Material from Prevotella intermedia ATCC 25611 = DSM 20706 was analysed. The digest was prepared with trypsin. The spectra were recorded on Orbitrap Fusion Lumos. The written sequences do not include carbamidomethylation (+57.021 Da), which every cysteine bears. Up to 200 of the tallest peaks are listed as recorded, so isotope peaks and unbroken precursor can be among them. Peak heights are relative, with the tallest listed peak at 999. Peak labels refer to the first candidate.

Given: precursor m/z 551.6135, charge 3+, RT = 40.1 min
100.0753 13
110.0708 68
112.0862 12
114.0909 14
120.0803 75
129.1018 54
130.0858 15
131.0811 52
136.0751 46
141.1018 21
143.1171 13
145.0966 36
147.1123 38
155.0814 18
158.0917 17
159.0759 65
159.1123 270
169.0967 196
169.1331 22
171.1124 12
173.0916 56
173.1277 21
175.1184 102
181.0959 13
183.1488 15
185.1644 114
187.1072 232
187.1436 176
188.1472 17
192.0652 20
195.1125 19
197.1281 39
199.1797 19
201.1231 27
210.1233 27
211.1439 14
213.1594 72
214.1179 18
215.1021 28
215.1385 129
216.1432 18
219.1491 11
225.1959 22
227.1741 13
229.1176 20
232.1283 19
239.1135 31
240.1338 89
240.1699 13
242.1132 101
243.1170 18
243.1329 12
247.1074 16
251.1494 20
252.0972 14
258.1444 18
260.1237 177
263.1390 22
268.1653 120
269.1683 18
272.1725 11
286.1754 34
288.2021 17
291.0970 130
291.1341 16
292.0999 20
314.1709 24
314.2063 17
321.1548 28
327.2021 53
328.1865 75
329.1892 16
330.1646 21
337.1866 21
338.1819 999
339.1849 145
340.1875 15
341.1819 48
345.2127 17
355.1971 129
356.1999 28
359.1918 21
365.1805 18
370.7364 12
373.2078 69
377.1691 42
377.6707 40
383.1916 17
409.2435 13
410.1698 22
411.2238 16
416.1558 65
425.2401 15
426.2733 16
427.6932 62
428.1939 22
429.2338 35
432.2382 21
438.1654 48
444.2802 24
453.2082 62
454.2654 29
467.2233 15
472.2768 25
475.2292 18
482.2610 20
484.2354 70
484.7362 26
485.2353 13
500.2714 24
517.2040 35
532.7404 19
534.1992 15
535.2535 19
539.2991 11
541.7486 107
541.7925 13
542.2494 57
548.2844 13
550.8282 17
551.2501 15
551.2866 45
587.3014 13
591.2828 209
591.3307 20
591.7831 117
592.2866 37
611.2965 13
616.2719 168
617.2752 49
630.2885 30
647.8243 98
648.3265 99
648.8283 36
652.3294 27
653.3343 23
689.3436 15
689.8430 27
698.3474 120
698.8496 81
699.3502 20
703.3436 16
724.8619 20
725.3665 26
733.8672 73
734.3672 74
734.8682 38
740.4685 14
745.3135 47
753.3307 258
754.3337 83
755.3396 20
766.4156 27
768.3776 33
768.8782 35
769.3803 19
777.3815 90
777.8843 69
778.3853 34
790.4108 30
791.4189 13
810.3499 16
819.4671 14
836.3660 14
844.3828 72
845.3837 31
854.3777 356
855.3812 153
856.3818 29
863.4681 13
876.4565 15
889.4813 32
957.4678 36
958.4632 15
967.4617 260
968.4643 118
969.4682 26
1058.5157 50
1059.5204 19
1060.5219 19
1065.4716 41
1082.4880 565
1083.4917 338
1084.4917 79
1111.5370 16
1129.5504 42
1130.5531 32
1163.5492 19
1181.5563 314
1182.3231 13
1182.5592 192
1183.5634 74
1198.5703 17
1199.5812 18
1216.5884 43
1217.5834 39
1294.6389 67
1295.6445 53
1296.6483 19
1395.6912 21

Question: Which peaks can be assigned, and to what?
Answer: Imm-H at 110.0708, Imm-R-NH3 at 112.0862, internal SA-CO at 131.0811, Imm-Y at 136.0751, internal AT-CO at 145.0966, internal AT-H2O at 155.0814, y1-NH3 at 158.0917, internal SA at 159.0759, a2 at 159.1123, b2-H2O at 169.0967, internal AT at 173.0916, y1 at 175.1184, internal LV-CO at 185.1644, b2 at 187.1072, internal TL-CO at 187.1436, internal TL-CO isotope at 188.1472, internal TL-H2O at 197.1281, internal DL-CO at 201.1231, internal LV at 213.1594, internal VD at 215.1021, internal TL at 215.1385, internal TL isotope at 216.1432, internal DL at 229.1176, internal TH at 239.1135, b3-H2O at 240.1338, internal SAT-H2O at 242.1132, internal SAT-H2O isotope at 243.1170, b3 at 258.1444, internal SAT at 260.1237, internal ATL-H2O at 268.1653, internal ATL-H2O isotope at 269.1683, internal ATL at 286.1754, internal TLV at 314.2063, y2-NH3 at 321.1548, internal LVD at 328.1865, internal LVD isotope at 329.1892, internal DLT at 330.1646, y2 at 338.1819, y2 isotope at 339.1849, y2 2nd isotope at 340.1875, b4-H2O at 341.1819, b4 at 359.1918, internal SATL at 373.2078, y5(2+) at 377.1691, y5(2+) isotope at 377.6707, internal HYD at 416.1558, y6(2+) at 427.6932, y6(2+) isotope at 428.1939, internal TLVD at 429.2338, a5 at 444.2802, y3 at 453.2082, b5-H2O at 454.2654, internal DLTH at 467.2233, b5 at 472.2768, y7-H2O(2+) at 475.2292, y7(2+) at 484.2354, y7(2+) isotope at 484.7362, y7(2+) 2nd isotope at 485.2353, internal THYD at 517.2040, y8-H2O(2+) at 532.7404, y8(2+) at 541.7486, y8(2+) isotope at 542.2494, y9(2+) at 591.2828, y9(2+) isotope at 591.7831, y9(2+) 2nd isotope at 592.2866, y4 at 616.2719, y4 isotope at 617.2752, y10(2+) at 647.8243, y10(2+) isotope at 648.3265, y10(2+) 2nd isotope at 648.8283, y11-H2O(2+) at 689.3436, y11(2+) at 698.3474, y11(2+) isotope at 698.8496, y11(2+) 2nd isotope at 699.3502, y12-H2O(2+) at 724.8619, y12-H2O(2+) isotope at 725.3665, y12(2+) at 733.8672, y12(2+) isotope at 734.3672, y12(2+) 2nd isotope at 734.8682, y5 at 753.3307, y5 isotope at 754.3337, y5 2nd isotope at 755.3396, y13-H2O(2+) at 768.3776, y13-H2O(2+) isotope at 768.8782, y13-H2O(2+) 2nd isotope at 769.3803, y13(2+) at 777.3815, y13(2+) isotope at 777.8843, y13(2+) 2nd isotope at 778.3853, y6-H2O at 836.3660, y6 at 854.3777, y6 isotope at 855.3812, y6 2nd isotope at 856.3818, y7 at 967.4617, y7 isotope at 968.4643, y7 2nd isotope at 969.4682, y8-NH3 at 1065.4716, y8 at 1082.4880, y8 isotope at 1083.4917, y8 2nd isotope at 1084.4917, y9-H2O at 1163.5492, y9 at 1181.5563, y9 isotope at 1182.5592, y9 2nd isotope at 1183.5634, y10 at 1294.6389, y10 isotope at 1295.6445, y10 2nd isotope at 1296.6483, y11 at 1395.6912

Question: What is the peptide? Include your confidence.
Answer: VSATLVDLTHYDYR
Confidence: 99%
Other candidates: none